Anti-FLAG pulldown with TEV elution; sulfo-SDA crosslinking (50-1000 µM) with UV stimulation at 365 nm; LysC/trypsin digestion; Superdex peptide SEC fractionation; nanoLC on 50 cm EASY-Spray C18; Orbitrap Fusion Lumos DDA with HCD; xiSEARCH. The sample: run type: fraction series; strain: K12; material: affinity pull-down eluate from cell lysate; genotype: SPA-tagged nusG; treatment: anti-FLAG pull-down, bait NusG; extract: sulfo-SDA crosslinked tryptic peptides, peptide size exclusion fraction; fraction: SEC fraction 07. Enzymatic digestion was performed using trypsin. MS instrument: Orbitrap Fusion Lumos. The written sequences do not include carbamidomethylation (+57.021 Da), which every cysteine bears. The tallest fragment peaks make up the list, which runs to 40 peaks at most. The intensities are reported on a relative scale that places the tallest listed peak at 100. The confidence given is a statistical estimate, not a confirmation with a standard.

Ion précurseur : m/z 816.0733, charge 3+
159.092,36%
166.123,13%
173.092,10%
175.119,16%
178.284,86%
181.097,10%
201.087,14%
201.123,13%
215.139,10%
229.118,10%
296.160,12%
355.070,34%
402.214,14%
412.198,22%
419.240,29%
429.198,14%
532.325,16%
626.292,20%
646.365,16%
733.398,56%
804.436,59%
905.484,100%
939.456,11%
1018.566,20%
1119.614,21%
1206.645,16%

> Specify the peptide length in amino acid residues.
21 residues in total.

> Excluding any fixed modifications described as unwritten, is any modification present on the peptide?
Nope.

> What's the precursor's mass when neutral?
Computed: 2445.198 Da. Method: (m/z − 1.00728) × 3.

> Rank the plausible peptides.
EAIDPWQVDWSTITASNLPFR (prob. 99%)

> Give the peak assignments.
y1 (175.119); y3 (419.240); y4 (532.325); y5 (646.365); y6 (733.398); y7 (804.436); y8 (905.484); y9 (1018.566); y10 (1119.614); y11 (1206.645); b2 (201.087); b4 (429.198); b8 (939.456); y3-NH3 (402.214); b3-H2O (296.160); a2 (173.092); internal ID-CO (201.123); internal TI (215.139); internal ID (229.118); internal PWQ (412.198); internal PWQVD (626.292); W immonium (159.092)